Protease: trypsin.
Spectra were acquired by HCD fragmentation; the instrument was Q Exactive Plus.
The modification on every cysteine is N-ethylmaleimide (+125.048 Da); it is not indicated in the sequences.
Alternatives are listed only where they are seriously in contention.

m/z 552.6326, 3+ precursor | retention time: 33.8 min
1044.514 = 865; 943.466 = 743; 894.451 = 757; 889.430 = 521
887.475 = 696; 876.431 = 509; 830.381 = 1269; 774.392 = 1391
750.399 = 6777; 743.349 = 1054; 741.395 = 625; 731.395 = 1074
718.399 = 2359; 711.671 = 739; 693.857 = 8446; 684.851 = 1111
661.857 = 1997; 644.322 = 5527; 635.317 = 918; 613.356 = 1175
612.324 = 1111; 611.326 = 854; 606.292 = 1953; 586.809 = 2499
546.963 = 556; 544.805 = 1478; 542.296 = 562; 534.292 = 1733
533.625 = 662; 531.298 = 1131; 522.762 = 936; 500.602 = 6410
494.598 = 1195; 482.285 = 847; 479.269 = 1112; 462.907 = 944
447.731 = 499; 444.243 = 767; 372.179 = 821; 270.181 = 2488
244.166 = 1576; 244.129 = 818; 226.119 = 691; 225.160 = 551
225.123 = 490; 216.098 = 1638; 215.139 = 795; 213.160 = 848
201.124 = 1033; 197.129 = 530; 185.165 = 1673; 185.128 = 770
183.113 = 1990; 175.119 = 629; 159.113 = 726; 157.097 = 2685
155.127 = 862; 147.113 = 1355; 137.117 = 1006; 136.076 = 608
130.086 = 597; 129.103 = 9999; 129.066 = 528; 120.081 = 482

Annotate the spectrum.
  129.103 a2
  130.086 y1-NH3
  147.113 y1
  157.097 b2
  183.113 internal LS-H2O
  185.165 internal VI-CO
  197.129 internal TL-H2O
  201.124 internal LS
  213.160 internal VI
  215.139 internal TL
  216.098 internal SQ
  244.129 internal DK
  244.166 y2
  270.181 b3
  372.179 y6^2+
  444.243 internal VDKT
  462.907 y12^3+
  500.602 y13^3+
  522.762 y9^2+
  531.298 prec-CH4SO^3+
  533.625 y14^3+
  542.296 y5-CH4SO
  586.809 y10^2+
  606.292 y5
  612.324 y11-CH4SO^2+
  635.317 y11-H2O^2+
  644.322 y11^2+
  661.857 y12-CH4SO^2+
  684.851 y12-H2O^2+
  693.857 y12^2+
  718.399 y13-CH4SO^2+
  741.395 y13-H2O^2+
  743.349 y6
  750.399 y13^2+
  830.381 y7
  943.466 y8
  1044.514 y9

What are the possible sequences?
GVIVDKTLSHSQM(+15.99)PK
Conf.: 99%